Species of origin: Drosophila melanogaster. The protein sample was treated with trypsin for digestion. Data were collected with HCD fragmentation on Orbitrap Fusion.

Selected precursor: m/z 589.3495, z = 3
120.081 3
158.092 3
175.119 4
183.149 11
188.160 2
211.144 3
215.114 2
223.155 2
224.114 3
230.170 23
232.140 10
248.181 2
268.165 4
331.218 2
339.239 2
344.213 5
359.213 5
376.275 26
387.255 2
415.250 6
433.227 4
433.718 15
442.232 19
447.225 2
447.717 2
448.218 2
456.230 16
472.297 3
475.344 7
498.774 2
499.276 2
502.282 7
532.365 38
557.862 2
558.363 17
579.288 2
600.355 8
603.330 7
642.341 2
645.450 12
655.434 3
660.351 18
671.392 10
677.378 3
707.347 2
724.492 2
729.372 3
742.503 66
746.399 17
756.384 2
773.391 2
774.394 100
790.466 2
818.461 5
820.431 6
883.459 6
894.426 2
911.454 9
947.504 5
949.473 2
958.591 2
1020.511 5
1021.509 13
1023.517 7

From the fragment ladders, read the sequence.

The neutral mass of the precursor (m/z 589.3495, 3+) is 1765.027 Da.

y-ion ladder, read starting at the C-terminus, from H2O plus a proton (19.018):
y1 376.275: +357.257 = K(+229.16)
y2 475.344: +99.069 = V
y3 532.365: +57.021 = G
y4 645.450: +113.085 = L/I
y5 742.503: +97.053 = P
Last y ion to whole peptide (MH+): 1023.53 = residues not identified by this step

With a proton (1.007) as the starting point, the b ladder from the N-terminus reads:
b1 344.213: +343.206 = N with the terminal +229.16
b2 415.250: +71.037 = A
b3 502.282: +87.032 = S
b4 603.330: +101.048 = T
b5 660.351: +57.021 = G
b6 774.394: +114.043 = N
b7 911.454: +137.060 = H

Between the cleavages of b 911.454 and y 742.503, by the precursor mass: 113.08 = L/I

The peptide assignment is [+229.1629]-NASTGNHIPIGVK[+229.1629], for which the calculated mass is 1765.025 Da. The mass differences alone cannot distinguish L from I.

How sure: 0.99
Interpreted peaks: 774.394 = b6+ | 742.503 = y5+ | 532.365 = y3+ | 376.275 = y1+ | 230.170 = tag ion | 660.351 = b5+ | 746.399 = a6+ | 456.230 = b7++ | 645.450 = y4+ | 183.149 = internal IP-CO | 911.454 = b7+ | 475.344 = y2+ | 502.282 = b3+ | 603.330 = b4+ | 883.459 = a7+ | 415.250 = b2+ | 344.213 = b1+ | 268.165 = internal PIG | 211.144 = internal IP | 894.426 = b7-NH3+ | 448.218 = b7-NH3++ isotope | 447.717 = b7-NH3++ | 756.384 = b6-H2O+ | 642.341 = b5-H2O+ | 447.225 = b7-H2O++ | 387.255 = a2+
Probable co-eluting peptide: [+229.1629]-ELQAFEGR, charge 2, m/z 589.82; its peaks: 175.119 = y1+ | 232.140 = y2+ | 472.297 = b2+ | 579.288 = y5+ | 600.355 = b3+ | 671.392 = b4+ | 707.347 = y6+ | 818.461 = b5+ | 820.431 = y7+ | 947.504 = b6+